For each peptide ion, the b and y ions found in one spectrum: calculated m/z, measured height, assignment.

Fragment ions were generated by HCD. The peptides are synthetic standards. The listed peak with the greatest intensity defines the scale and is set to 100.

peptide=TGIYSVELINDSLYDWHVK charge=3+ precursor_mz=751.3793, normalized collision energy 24
147.113|6.4 [y1]
159.076|14.1 [b2]
246.181|5.7 [y2]
272.160|49.3 [b3]
383.240|9.1 [y3]
424.208|4.4 [y6++]
435.224|9.6 [b4]
522.256|4.5 [b5]
569.319|10.1 [y4]
581.780|1.7 [y9++]
621.324|3.2 [b6]
638.801|10.9 [y10++]
684.346|11.7 [y5]
695.344|7.7 [y11++]
750.367|6.0 [b7]
751.886|22.8 [y12++]
816.407|26.0 [y13++]
847.410|23.9 [y6]
863.451|8.1 [b8]
865.941|18.5 [y14++]
909.457|58.3 [y15++]
960.494|7.2 [y7]
976.535|2.8 [b9]
990.989|100.0 [y16++]
1047.526|18.5 [y8]
1047.531|18.5 [y17++]
1076.042|6.3 [y18++]
1162.553|9.6 [y9]
1276.596|22.4 [y10]
1389.680|7.5 [y11]
1405.721|1.7 [b13]
1502.764|2.6 [y12]

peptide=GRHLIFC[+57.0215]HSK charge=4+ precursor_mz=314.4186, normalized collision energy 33
147.113|41.0 [y1]
176.098|18.9 [b3++]
186.106|5.8 [y3++]
214.130|91.1 [b2]
234.145|29.5 [y2]
289.182|7.5 [b5++]
351.189|100.0 [b3]
371.204|27.6 [y3]
464.273|55.9 [b4]
531.234|19.3 [y4]
577.357|17.9 [b5]
678.303|21.4 [y5]

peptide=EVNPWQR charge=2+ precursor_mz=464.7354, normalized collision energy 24
175.119|25.8 [y1]
229.118|19.1 [b2]
293.658|64.7 [y4++]
303.178|15.5 [y2]
343.161|5.1 [b3]
350.680|25.0 [y5++]
489.257|9.2 [y3]
586.310|100.0 [y4]
700.353|68.0 [y5]

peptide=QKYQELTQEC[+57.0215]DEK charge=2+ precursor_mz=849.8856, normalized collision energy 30
147.113|23.4 [y1]
257.161|15.7 [b2]
276.155|57.1 [y2]
391.182|17.7 [y3]
420.224|49.8 [b3]
548.283|3.1 [b4]
551.213|48.6 [y4]
677.325|7.9 [b5]
680.256|43.8 [y5]
712.312|2.3 [b11++]
776.833|7.8 [b12++]
785.856|26.6 [y12++]
808.314|36.5 [y6]
909.362|100.0 [y7]
1019.516|3.6 [b8]
1022.446|70.2 [y8]
1151.489|63.8 [y9]
1279.547|39.0 [y10]
1423.616|7.9 [b11]
1442.610|79.4 [y11]